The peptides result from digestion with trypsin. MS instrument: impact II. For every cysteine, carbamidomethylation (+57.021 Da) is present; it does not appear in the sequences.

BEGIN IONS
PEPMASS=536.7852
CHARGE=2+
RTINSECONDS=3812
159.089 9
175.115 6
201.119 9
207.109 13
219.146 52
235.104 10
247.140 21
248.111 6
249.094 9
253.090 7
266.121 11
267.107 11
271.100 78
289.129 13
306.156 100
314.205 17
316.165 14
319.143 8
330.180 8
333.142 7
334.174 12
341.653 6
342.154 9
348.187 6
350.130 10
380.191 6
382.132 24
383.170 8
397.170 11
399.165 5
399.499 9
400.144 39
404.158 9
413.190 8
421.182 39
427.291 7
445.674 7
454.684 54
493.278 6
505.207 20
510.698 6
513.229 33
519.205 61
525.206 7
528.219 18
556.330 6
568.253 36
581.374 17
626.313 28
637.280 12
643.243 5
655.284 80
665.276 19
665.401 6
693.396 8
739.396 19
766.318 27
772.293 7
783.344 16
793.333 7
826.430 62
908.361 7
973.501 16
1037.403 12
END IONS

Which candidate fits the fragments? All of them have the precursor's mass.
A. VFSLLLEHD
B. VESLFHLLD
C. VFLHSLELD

A, which is VFSLLLEHD.

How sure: 0.99
Marked peaks: 219.146: a(2), 247.140: b(2), 248.111: y(4)-18(2+), 253.090: y(2)-18, 271.100: y(2), 314.205: int SLL, 316.165: b(3)-18, 334.174: b(3), 380.191: int LEH, 382.132: y(3)-18, 400.144: y(3), 427.291: int SLLL, 493.278: int LLEH, 513.229: y(4), 626.313: y(5), 739.396: y(6), 826.430: y(7), 973.501: y(8)